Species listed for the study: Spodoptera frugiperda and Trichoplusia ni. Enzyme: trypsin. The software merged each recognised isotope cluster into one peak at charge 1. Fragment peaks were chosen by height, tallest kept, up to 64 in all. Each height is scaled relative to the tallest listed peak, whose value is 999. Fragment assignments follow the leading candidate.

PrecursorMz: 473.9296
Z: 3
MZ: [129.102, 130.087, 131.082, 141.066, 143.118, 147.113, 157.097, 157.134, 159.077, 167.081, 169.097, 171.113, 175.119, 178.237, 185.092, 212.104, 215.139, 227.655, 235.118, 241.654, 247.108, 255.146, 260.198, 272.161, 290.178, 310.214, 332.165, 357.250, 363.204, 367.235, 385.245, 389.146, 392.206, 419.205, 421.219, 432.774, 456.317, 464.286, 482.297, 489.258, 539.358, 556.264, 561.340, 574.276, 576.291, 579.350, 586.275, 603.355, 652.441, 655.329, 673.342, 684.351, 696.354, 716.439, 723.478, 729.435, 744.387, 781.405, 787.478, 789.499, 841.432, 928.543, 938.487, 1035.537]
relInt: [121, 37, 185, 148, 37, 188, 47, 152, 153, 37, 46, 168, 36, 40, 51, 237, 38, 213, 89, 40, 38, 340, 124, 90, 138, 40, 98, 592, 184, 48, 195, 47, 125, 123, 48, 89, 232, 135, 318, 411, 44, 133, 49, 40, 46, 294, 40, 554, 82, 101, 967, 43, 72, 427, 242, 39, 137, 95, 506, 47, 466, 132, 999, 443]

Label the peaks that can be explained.
255.146 [y_2 +HV], 392.206 [y_3 +H], 489.258 [y_4 +P], 576.291 [y_5 +S], 673.342 [y_6 +P], 841.432 [y_8 +PA], 421.219 [y_8^2+], 938.487 [y_9 +P], 1035.537 [y_10 +P], 171.113 [b_2 +LG], 385.245 [b_4 +LT], 482.297 [b_5 +P], 579.350 [b_6 +P], 655.329 [y_6-18], 367.235 [b_4-18], 464.286 [b_5-18], 561.340 [b_6-18], 729.435 [b_8-18], 143.118 [a_2], 357.250 [a_4], 157.097 [internal PS-28], 167.081 [internal PS-18], 169.097 [internal PA], 185.092 [internal PS], 215.139 [internal LT], 235.118 [internal PH], 272.161 [internal GLT], 363.204 [internal PPPA], 419.205 [internal PSPH], 556.264 [internal PSPHH]

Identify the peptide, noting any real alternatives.
LGLTPPPAPSPHHV
Confidence: 0.99

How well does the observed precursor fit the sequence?
Expected m/z 473.9296; deviation 0.0 ppm.